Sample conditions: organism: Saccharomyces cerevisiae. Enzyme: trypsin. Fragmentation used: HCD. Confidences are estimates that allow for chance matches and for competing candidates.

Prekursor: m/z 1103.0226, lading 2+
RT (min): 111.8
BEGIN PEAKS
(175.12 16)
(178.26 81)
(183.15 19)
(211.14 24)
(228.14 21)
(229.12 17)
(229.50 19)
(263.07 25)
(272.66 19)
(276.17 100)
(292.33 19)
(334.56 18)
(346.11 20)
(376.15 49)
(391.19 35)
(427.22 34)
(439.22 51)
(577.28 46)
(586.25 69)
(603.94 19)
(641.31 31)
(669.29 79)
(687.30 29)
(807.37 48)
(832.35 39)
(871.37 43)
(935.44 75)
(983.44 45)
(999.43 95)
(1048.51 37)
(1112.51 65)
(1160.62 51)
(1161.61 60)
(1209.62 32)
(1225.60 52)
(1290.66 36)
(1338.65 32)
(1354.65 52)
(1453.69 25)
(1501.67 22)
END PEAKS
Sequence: QVLDMTYELIQFM(+15.99)WDTR [very strong, 98%]
Theoretical neutral mass: 2204.0282 Da
Matched intensity: 46%
Backbone bonds with an ion: 10 of 16
Precursor neutral mass: 2204.031 Da
Stretches of unproven order: Q1-V2, L3-Y7, F12-M13
Fragment annotation: y1 = 175.12, b2 = 228.14, y2 = 276.17, y3 = 391.19, b4-17 = 439.22, y4 = 577.28, y6-64 = 807.37, y6 = 871.37, y7-64 = 935.44, y7 = 999.43, y8 = 1112.51, y9-64 = 1161.61, y9 = 1225.60, y10 = 1354.65